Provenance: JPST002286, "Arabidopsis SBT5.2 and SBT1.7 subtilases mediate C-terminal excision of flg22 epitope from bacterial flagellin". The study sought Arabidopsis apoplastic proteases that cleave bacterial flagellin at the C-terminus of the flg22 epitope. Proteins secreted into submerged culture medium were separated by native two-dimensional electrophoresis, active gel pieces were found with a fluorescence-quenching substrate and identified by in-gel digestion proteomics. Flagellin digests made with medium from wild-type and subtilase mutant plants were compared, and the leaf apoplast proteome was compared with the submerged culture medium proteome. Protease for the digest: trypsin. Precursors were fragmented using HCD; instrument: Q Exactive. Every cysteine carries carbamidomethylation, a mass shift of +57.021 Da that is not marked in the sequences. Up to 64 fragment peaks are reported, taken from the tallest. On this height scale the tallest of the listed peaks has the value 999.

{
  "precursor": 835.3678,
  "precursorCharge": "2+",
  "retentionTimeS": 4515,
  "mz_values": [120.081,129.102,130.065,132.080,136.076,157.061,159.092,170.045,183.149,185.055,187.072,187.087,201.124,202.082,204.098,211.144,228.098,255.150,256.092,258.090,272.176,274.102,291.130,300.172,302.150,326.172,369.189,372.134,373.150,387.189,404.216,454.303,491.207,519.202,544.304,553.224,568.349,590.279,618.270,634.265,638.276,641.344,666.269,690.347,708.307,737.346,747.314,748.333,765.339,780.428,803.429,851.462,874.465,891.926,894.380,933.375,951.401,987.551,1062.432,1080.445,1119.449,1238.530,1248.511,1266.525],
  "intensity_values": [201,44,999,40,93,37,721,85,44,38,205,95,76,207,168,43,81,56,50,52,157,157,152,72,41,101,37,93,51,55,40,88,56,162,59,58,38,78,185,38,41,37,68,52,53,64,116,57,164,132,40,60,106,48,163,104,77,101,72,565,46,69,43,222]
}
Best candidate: FPGGCFVEGEWLSNA
Chance of being right: 0.99
PTMs: only the fixed ones
Theoretical neutral mass: 1668.7242 Da
Explained intensity: 58%
Backbone bonds with an ion: 10 of 14
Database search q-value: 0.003
Termini: one end was not made by the enzyme
Assignments: 120.08 (Imm-F) | 159.09 (Imm-W) | 187.07 (y2-NH3) | 201.12 (LS internal) | 202.08 (SN internal) | 204.10 (y2) | 272.18 (WL-CO internal) | 274.10 (y3-NH3) | 291.13 (y3) | 300.17 (WL internal) | 302.15 (b3) | 372.13 (PGGC internal) | 373.15 (GEW internal) | 387.19 (y4-NH3) | 404.22 (y4) | 491.21 (a5) | 519.20 (b5) | 618.27 (PGGCFV internal) | 638.28 (a6) | 666.27 (b6) | 737.35 (a7) | 765.34 (b7) | 894.38 (b8) | 951.40 (b9) | 1062.43 (b10-H2O) | 1080.45 (b10) | 1238.53 (a11) | 1248.51 (b11-H2O) | 1266.53 (b11)